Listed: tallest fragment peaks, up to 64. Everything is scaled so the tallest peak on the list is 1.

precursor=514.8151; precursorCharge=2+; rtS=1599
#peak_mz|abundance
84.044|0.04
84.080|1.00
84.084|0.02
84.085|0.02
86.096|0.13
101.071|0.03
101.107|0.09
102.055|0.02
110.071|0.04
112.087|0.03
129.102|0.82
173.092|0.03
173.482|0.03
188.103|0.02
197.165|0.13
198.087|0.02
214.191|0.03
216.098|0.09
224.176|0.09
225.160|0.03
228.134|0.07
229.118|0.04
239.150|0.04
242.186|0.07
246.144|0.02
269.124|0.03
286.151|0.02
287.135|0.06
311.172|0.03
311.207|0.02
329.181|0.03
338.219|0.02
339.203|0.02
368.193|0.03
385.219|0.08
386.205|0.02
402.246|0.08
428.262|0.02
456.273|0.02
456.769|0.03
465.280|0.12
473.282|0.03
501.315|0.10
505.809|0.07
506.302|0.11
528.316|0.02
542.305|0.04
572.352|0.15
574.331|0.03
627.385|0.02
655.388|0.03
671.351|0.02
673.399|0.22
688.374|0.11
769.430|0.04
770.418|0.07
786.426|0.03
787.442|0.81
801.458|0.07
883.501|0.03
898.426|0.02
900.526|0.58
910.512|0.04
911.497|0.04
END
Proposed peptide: KLNTAVRQV
Confidence: confident
Other candidates: none
Modified residues: none
Formula: C44H81N15O13
Precursor mass error: +1.8 ppm
Matched intensity: 72%
Bonds covered: 8 of 8
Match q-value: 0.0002
Precursor neutral mass: 1027.616 Da
Assigned peaks: y2 +QV (246.144) | y3 +R (402.246) | y4 +V (501.315) | y5 +A (572.352) | y6 +T (673.399) | y7 +N (787.442) | y8 +L (900.526) | b2 +KL (242.186) | b5 +NTA (528.316) | b6 +V (627.385) | b8 2+ +RQ (456.273) | y2-H2O (228.134) | y2-NH3 (229.118) | y3-NH3 (385.219) | y6-H2O (655.388) | y7-H2O (769.430) | y7-NH3 (770.418) | y8-NH3 (883.501) | b2-H2O (224.176) | b2-NH3 (225.160) | b3-H2O (338.219) | b3-NH3 (339.203) | a1 (101.107) | a2 (214.191) | parent-H2O 2+ (505.809) | parent-NH3 2+ (506.302) | int TA (173.092) | int NT-CO (188.103) | int NT-H2O (198.087) | int NT (216.098) | int NTA-H2O (269.124) | int NTA (287.135) | int LNT-H2O (311.172) | int LNT (329.181) | int NTAV (386.205) | int TAVR (428.262) | imm(Q-NH3) (84.044) | imm(K-NH3) (84.080) | imm(L/I) (86.096) | imm(Q) (101.071) | imm(R-NH3) (112.087)

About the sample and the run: Biological source: Homo sapiens. Sample conditions: run type: fraction series; strain: SK-N-MC expressing HLA-A*02:01; material: cells; health: Ewing sarcoma; treatment: interferon gamma; dose: 100 IU/mL; time: 24 h; extract: HLA class I peptides (bb7.2 immunoprecipitation); fraction: 1. Take into account that no protease digestion was applied to these peptides. Data were collected with HCD fragmentation on Orbitrap Fusion.